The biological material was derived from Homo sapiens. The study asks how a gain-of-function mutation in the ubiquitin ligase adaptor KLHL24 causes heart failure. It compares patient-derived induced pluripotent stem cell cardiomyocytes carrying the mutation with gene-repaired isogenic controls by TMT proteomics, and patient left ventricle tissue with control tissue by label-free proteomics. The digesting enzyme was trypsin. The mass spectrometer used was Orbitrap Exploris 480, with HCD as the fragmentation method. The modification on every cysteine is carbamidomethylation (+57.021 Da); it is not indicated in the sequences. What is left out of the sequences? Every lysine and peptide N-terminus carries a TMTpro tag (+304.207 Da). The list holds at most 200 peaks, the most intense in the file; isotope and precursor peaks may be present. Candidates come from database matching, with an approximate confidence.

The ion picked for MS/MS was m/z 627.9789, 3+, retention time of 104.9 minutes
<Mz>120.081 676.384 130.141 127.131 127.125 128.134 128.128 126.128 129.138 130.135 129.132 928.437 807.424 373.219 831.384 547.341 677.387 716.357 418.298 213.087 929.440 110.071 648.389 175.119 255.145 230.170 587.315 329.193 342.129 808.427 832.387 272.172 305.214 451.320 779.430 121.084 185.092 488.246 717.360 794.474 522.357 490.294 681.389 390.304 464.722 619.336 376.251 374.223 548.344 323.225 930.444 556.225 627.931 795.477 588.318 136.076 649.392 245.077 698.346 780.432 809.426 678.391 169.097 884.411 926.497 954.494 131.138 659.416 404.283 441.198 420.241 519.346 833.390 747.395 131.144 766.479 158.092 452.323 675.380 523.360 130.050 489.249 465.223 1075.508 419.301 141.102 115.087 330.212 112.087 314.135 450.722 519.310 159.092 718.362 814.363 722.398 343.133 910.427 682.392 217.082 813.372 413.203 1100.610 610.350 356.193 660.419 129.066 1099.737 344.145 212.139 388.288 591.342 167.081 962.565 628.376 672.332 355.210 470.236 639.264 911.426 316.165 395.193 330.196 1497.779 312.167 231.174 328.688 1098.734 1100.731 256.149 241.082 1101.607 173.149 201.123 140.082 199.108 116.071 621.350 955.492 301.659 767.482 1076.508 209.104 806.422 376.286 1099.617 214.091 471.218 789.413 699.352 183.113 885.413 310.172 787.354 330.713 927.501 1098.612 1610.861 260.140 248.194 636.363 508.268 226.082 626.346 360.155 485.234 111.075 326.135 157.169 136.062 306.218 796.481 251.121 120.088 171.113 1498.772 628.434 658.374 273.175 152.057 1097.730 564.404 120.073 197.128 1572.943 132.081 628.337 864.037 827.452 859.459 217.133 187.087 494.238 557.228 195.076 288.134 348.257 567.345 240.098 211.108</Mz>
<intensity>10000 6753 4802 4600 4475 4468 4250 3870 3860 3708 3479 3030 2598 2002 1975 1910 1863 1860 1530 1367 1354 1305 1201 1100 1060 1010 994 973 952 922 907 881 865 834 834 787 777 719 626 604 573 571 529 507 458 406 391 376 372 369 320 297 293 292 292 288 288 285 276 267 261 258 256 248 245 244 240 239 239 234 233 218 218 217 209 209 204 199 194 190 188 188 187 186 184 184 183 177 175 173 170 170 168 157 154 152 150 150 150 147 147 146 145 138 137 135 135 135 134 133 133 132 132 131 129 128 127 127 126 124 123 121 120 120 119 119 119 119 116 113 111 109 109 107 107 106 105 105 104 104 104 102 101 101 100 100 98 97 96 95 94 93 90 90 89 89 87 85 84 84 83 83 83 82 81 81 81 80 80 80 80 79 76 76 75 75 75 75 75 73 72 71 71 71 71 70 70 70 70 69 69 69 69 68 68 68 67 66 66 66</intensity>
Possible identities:
- LEEMFPDEVDTPR	very high
PTMs: only the fixed ones; Mass error: -0.1 ppm; Share of listed intensity explained: 83%; Cleavages seen: 12 of 12; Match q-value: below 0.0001; Protein match: Pre-rRNA-processing protein TSR1 homolog (TSR1, Q2NL82); Taxon: Homo sapiens; Observed mass: 1880.915 Da
What each peak is:
112.087 → imm(R-NH3)
120.081 → imm(F)
121.084 → imm(F) M+1
126.128 → tag reporter
127.125 → tag reporter
127.131 → tag reporter
128.128 → tag reporter
128.134 → tag reporter
129.132 → tag reporter
129.138 → tag reporter
130.135 → tag reporter
130.141 → tag reporter
131.138 → tag reporter
131.144 → tag reporter
158.092 → y1-NH3
171.113 → internal TP-CO
175.119 → y1
185.092 → internal PD-CO
199.108 → internal TP
213.087 → internal PD
214.091 → internal PD M+1
217.082 → internal DT
245.077 → internal DE
255.145 → y2-NH3
256.149 → y2-NH3 M+1
272.172 → y2
273.175 → y2 M+1
305.214 → tag ion
306.218 → tag ion M+1
314.135 → internal DTP
326.135 → internal DEV-H2O
342.129 → internal PDE
343.133 → internal PDE M+1
344.145 → internal DEV
355.210 → y3-H2O
356.193 → y3-NH3
360.155 → internal FPD
373.219 → y3
374.223 → y3 M+1
390.304 → a1
413.203 → internal VDTP
418.298 → b1
419.301 → b1 M+1
441.198 → internal PDEV
464.722 → y8++
465.223 → y8++ M+1
470.236 → y4-H2O
471.218 → y4-NH3
488.246 → y4
489.249 → y4 M+1
519.346 → a2
547.341 → b2
548.344 → b2 M+1
556.225 → internal PDEVD
557.228 → internal PDEVD M+1
587.315 → y5
588.318 → y5 M+1
648.389 → a3
649.392 → a3 M+1
658.374 → b3-H2O
676.384 → b3
677.387 → b3 M+1
678.391 → b3 M+2
698.346 → y6-H2O
699.352 → y6-H2O M+1
716.357 → y6
717.360 → y6 M+1
718.362 → y6 M+2
779.430 → a4
780.432 → a4 M+1
789.413 → b4-H2O
807.424 → b4
808.427 → b4 M+1
809.426 → b4 M+2
813.372 → y7-H2O
814.363 → y7-NH3
831.384 → y7
832.387 → y7 M+1
833.390 → y7 M+2
910.427 → y8-H2O
911.426 → y8-H2O M+1
926.497 → a5
927.501 → a5 M+1
928.437 → y8
929.440 → y8 M+1
930.444 → y8 M+2
954.494 → b5
955.492 → b5 M+1
1075.508 → y9
1076.508 → y9 M+1